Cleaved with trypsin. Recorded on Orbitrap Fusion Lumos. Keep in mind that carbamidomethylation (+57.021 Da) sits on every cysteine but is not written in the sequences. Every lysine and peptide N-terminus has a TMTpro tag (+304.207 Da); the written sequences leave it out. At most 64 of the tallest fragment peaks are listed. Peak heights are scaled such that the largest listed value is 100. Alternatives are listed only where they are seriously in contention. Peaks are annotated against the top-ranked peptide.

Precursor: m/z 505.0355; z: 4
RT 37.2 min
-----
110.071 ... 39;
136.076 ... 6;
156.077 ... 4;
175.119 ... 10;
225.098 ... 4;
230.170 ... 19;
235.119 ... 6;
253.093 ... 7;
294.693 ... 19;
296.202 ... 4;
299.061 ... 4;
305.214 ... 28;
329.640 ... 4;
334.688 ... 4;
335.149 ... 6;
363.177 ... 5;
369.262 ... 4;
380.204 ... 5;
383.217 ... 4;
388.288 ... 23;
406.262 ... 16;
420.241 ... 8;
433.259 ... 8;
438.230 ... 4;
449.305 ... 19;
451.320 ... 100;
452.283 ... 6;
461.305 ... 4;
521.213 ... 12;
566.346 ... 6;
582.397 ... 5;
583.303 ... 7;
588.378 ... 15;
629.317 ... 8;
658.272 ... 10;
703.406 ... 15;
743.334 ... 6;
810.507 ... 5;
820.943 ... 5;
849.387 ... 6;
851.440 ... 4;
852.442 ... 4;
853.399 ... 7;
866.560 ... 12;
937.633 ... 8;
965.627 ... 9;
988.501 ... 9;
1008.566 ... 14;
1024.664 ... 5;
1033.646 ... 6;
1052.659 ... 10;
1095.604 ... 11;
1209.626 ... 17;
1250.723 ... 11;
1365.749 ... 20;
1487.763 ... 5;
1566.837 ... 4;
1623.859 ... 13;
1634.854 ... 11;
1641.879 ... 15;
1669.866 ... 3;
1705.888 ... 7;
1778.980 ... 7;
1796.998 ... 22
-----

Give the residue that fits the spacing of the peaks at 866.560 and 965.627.
Observed 99.067, residue mass 99.068, matched to valine (V).

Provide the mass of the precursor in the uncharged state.
The value is 2016.113 Da, the product of (m/z − 1.00728) and 4.

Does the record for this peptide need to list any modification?
Yes, it has oxidation on M5.

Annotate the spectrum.
110.07 is imm H, 294.69 is y2++, 305.21 is whole tag, 369.26 is b1++, 451.32 is y1, 588.38 is y2, 703.41 is y3, 866.56 is b2, 937.63 is a3, 965.63 is b3, 988.50 is y6-CH4SO, 1024.66 is a4, 1052.66 is b4, 1250.72 is b6-CH4SO, 1365.75 is b7-CH4SO

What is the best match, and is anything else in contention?
1) KEVSM[+15.9949]DDHK (firm, 99%)